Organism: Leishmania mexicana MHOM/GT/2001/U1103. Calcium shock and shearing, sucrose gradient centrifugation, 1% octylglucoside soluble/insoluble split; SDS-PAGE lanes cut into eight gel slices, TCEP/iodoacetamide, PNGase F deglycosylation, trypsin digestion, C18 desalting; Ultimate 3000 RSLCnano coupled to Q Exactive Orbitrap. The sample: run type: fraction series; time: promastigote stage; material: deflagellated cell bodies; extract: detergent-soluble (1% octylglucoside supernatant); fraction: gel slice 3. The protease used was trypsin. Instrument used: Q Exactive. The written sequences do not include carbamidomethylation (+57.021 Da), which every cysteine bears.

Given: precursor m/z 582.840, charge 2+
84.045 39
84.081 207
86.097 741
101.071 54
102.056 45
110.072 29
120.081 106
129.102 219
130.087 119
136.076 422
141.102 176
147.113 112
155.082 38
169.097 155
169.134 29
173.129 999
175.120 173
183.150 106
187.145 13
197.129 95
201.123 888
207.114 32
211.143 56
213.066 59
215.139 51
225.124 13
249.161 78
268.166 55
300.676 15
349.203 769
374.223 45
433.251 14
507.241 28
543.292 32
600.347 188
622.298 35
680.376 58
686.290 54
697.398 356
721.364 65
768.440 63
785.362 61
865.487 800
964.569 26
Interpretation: TVVPAPPNTLR
Reliability: 99%
PTMs: none
Formula: C52H89N15O15
Monoisotopic mass: 1163.6663 Da
Annotated peaks: 175.120 = y(1) | 600.347 = y(5) | 300.676 = y(5) 2+ | 697.398 = y(6) | 349.203 = y(6) 2+ | 768.440 = y(7) | 865.487 = y(8) | 433.251 = y(8) 2+ | 964.569 = y(9) | 201.123 = b(2) | 680.376 = y(6)-NH3 | 173.129 = a(2) | 141.102 = internal PA-CO | 169.097 = internal PA | 169.134 = internal VP-CO | 187.145 = internal TL-CO | 197.129 = internal VP | 215.139 = internal TL | 268.166 = internal VPA | 86.097 = imm. L/I